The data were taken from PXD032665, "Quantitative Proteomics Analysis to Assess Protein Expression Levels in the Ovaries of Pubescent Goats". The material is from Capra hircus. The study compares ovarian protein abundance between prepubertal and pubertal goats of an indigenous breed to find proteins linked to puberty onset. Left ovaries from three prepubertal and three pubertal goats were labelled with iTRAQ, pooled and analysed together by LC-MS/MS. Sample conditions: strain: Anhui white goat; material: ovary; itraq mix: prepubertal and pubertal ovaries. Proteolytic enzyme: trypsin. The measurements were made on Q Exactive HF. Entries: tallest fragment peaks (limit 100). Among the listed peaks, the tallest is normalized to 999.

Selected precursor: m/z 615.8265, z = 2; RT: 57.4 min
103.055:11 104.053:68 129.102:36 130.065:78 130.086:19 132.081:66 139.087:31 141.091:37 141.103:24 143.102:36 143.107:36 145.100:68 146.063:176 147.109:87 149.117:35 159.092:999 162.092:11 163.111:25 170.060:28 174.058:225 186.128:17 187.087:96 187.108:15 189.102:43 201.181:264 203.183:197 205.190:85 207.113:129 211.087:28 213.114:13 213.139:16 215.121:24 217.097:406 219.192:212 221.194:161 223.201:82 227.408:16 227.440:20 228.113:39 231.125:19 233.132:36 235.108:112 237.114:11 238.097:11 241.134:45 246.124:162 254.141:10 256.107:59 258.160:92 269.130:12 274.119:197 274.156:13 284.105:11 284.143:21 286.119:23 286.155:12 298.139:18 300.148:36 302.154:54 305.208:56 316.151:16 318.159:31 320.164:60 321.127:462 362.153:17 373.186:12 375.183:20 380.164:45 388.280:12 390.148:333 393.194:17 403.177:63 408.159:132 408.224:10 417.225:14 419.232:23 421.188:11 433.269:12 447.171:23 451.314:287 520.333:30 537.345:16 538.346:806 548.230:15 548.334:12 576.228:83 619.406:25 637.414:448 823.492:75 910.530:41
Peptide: [Acetyl]-MFSWVSK[iTRAQ8plex]
Estimated probability: 99%
Also possible: none
Modifications: acetylation on the N-terminus and an iTRAQ 8-plex tag on K7
Elemental formula: C51[13C]7H87N12[15N]O14S
Theoretical neutral mass: 1229.6421 Da
Error: -3.0 ppm
Explained intensity: 68%
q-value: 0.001
Fragment matches:
  104.053 imm M
  146.063 a1
  159.092 imm W
  174.058 b1
  187.108 internal VS
  207.113 internal FS-28
  217.097 internal FS-18
  235.108 internal FS
  246.124 internal SW-28
  256.107 internal SW-18
  258.160 internal WV-28
  274.119 internal SW
  286.155 internal WV
  321.127 b2
  373.186 internal SWV
  380.164 a3
  390.148 b3-18
  403.177 internal FSW-18
  408.159 b3
  421.188 internal FSW
  451.314 y1
  520.333 y2-18
  538.346 y2
  576.228 b4-18
  619.406 y3-18
  637.414 y3
  823.492 y4
  910.530 y5